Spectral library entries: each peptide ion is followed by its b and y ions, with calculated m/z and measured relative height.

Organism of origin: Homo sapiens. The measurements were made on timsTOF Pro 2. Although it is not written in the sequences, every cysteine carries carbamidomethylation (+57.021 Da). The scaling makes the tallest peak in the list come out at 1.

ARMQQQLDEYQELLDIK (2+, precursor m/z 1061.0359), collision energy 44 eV
260.197 -- 1.00 "y2"
488.308 -- 0.75 "y4"
730.435 -- 0.44 "y6"
971.473 -- 0.19 "b8"
1520.680 -- 0.19 "b12"
1633.764 -- 0.21 "b13"

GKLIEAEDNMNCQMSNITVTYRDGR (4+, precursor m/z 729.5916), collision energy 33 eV
412.292 -- 0.58 "b4"
433.728 -- 0.28 "y7++"
484.251 -- 0.68 "y8++"
597.815 -- 0.31 "y10++"
641.331 -- 1.00 "y11++"
706.851 -- 0.88 "y12++"
767.379 -- 0.36 "y6"
770.880 -- 0.47 "y13++"
817.852 -- 0.40 "b14++"
850.896 -- 0.81 "y14++"
907.917 -- 0.42 "y15++"
970.484 -- 0.59 "b9"
974.932 -- 0.73 "b17++"
1215.567 -- 0.14 "b11"

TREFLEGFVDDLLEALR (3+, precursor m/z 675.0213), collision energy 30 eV
359.240 -- 0.47 "y3"
488.283 -- 0.78 "y4"
490.745 -- 0.56 "b8++"
522.290 -- 0.42 "y9++"
534.267 -- 0.18 "b4"
601.367 -- 0.78 "y5"
714.451 -- 0.38 "y6"
776.394 -- 0.20 "b6"
829.478 -- 0.42 "y7"
833.415 -- 0.47 "b7"
944.505 -- 1.00 "y8"
980.484 -- 0.51 "b8"
1043.573 -- 0.93 "y9"
1079.552 -- 0.76 "b9"
1194.579 -- 0.40 "b10"
1247.663 -- 0.27 "y11"
1309.606 -- 0.40 "b11"

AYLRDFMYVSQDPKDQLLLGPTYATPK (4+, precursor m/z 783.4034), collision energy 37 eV
244.166 -- 0.48 "y2"
340.684 -- 0.14 "y6++"
345.213 -- 0.98 "y3"
389.211 -- 1.00 "y7++"
416.250 -- 0.22 "y4"
417.721 -- 0.52 "y8++"
474.263 -- 0.30 "y9++"
530.750 -- 0.27 "b8++"
579.314 -- 0.53 "y5"
580.284 -- 0.40 "b9++"
587.348 -- 0.11 "y11++"
619.320 -- 0.66 "b5"
680.361 -- 0.51 "y6"
766.388 -- 0.45 "b6"
777.414 -- 0.56 "y7"
821.464 -- 0.42 "y15++"
834.436 -- 0.37 "y8"
897.429 -- 0.44 "b7"
915.430 -- 0.26 "b15++"
947.520 -- 0.65 "y9"
979.459 -- 0.23 "b16++"
986.523 -- 0.51 "y18++"
1036.001 -- 0.79 "b17++"
1036.057 -- 0.28 "y19++"
1060.492 -- 0.37 "b8"
1060.604 -- 0.51 "y10"
1159.560 -- 0.45 "b9"
1246.593 -- 0.11 "b10"
1374.651 -- 0.37 "b11"
1416.773 -- 0.26 "y13"
1489.678 -- 0.11 "b12"

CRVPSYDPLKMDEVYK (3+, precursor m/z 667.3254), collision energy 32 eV
310.176 -- 0.25 "y2"
317.139 -- 0.30 "b2"
416.207 -- 0.44 "b3"
439.695 -- 0.57 "b7++"
456.728 -- 0.59 "y7++"
488.221 -- 1.00 "b8++"
538.287 -- 0.60 "y4"
561.797 -- 0.75 "y9++"
600.292 -- 0.50 "b5"
653.314 -- 0.59 "y5"
731.844 -- 0.30 "b12++"
744.358 -- 0.27 "y12++"
763.356 -- 0.14 "b6"
784.355 -- 0.30 "y6"
796.366 -- 0.72 "b13++"
878.383 -- 0.93 "b7"
912.450 -- 0.24 "y7"
1025.534 -- 0.12 "y8"
1088.519 -- 0.12 "b9"
1216.614 -- 0.40 "b10"

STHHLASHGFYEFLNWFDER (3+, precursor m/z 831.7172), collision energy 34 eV
304.162 -- 0.39 "y2"
326.146 -- 0.34 "b3"
376.672 -- 0.24 "y5++"
419.188 -- 0.33 "y3"
433.693 -- 0.47 "y6++"
436.212 -- 0.55 "b8++"
463.205 -- 0.33 "b4"
464.723 -- 0.31 "b9++"
538.257 -- 1.00 "b10++"
566.257 -- 0.71 "y4"
576.289 -- 0.22 "b5"
619.789 -- 0.54 "b11++"
628.291 -- 0.09 "y9++"
647.326 -- 0.31 "b6"
684.310 -- 0.53 "b12++"
734.358 -- 0.47 "b7"
752.336 -- 0.49 "y5"
757.844 -- 0.41 "b13++"
814.386 -- 0.31 "b14++"
866.379 -- 0.36 "y6"
871.408 -- 0.53 "b15++"
871.417 -- 0.56 "b8"
923.913 -- 0.23 "y14++"
928.438 -- 0.09 "b9"
959.431 -- 0.27 "y15++"
964.447 -- 0.18 "b16++"
979.463 -- 0.31 "y7"
1015.973 -- 0.29 "y16++"
1075.507 -- 0.18 "b10"
1084.503 -- 0.60 "y17++"
1095.495 -- 0.45 "b18++"
1126.532 -- 0.09 "y8"
1153.032 -- 0.53 "y18++"
1238.570 -- 0.10 "b11"
1255.574 -- 0.50 "y9"
1367.613 -- 0.12 "b12"
1418.638 -- 0.09 "y10"
1514.681 -- 0.17 "b13"
1565.706 -- 0.08 "y11"
1622.727 -- 0.17 "y12"
1627.765 -- 0.35 "b14"

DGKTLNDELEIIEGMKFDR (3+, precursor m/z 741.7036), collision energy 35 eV
301.151 -- 0.40 "b3"
377.189 -- 0.46 "y6++"
402.198 -- 0.38 "b4"
437.201 -- 0.21 "b8++"
437.214 -- 0.59 "y3"
441.711 -- 0.42 "y7++"
493.743 -- 0.69 "b9++"
498.253 -- 0.26 "y8++"
515.282 -- 0.19 "b5"
554.795 -- 0.08 "y9++"
558.264 -- 1.00 "b10++"
565.309 -- 0.09 "y4"
614.806 -- 0.11 "b11++"
619.316 -- 0.27 "y10++"
629.325 -- 0.18 "b6"
696.350 -- 0.45 "y5"
740.379 -- 0.28 "y12++"
744.352 -- 0.23 "b7"
753.371 -- 0.76 "y6"
797.893 -- 0.27 "y13++"
854.914 -- 0.08 "y14++"
873.395 -- 0.38 "b8"
882.414 -- 0.69 "y7"
911.456 -- 0.08 "y15++"
961.980 -- 0.28 "y16++"
967.482 -- 0.36 "b17++"
986.479 -- 0.42 "b9"
995.498 -- 0.16 "y8"
1108.582 -- 0.41 "y9"
1115.521 -- 0.49 "b10"
1228.606 -- 0.43 "b11"
1237.625 -- 0.36 "y10"
1350.709 -- 0.24 "y11"
1479.751 -- 0.17 "y12"